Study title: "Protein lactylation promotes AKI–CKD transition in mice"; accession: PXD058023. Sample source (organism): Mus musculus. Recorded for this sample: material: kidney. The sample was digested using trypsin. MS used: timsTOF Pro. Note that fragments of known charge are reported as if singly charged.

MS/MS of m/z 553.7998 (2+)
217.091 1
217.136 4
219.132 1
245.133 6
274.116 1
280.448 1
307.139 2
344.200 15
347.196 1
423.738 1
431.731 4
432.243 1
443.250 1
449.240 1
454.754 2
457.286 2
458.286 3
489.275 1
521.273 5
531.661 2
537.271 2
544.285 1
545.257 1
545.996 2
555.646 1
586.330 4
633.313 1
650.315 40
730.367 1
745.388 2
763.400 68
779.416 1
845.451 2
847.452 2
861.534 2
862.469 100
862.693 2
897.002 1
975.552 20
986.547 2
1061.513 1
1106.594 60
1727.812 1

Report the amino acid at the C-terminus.
K, that is, lysine.

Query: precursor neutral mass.
It is 1105.585 Da, since (m/z − 1.00728) × 2 gives that value.

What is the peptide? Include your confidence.
1. MLVIEK(hib)C(cam)K | high

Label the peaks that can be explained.
a2 217.136
b2 245.133
y2 307.139
b3 344.200
b4 457.286
y3 521.273
b5 586.330
y4 650.315
y5-H2O 745.388
y5 763.400
y6-NH3 845.451
y6 862.469
y7 975.552
parent 1106.594